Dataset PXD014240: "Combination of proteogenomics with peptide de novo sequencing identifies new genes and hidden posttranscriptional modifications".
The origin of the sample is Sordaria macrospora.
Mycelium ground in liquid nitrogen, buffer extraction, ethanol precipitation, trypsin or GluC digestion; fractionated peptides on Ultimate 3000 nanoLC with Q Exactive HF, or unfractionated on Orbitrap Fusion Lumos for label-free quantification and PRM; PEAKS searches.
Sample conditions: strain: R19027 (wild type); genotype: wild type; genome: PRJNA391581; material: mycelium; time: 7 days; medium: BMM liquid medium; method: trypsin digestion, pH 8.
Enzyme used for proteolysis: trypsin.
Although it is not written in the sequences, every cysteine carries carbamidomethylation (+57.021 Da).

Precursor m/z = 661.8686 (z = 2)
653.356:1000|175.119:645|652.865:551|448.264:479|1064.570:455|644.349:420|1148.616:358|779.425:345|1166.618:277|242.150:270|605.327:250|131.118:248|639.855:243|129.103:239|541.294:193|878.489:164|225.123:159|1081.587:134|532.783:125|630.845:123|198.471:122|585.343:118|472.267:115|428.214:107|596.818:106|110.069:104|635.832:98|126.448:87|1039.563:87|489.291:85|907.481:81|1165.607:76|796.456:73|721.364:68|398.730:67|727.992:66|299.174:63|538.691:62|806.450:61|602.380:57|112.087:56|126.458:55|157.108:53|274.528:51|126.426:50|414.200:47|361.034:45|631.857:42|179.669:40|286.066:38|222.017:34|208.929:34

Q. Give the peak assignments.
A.
110.069 imm. H
112.087 imm. R-NH3
157.108 y1-H2O+
175.119 y1+
225.123 b2-NH3+
242.150 b2+
299.174 b3+
398.730 y7++
414.200 QGEV internal
428.214 b4+
448.264 y8++
472.267 y4-NH3+
489.291 y4+
532.783 y10-NH3++
541.294 y10++
585.343 y5-NH3+
596.818 y11-NH3++
602.380 y5+
605.327 y11++
652.865 p-H2O++
653.356 p-NH3++
721.364 b7+
779.425 y7-NH3+
796.456 y7+
878.489 y8-NH3+
1064.570 y10-NH3+
1081.587 y10+
1148.616 b11+

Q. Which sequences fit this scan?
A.
#1 LQGEVGHLGTRR: 99%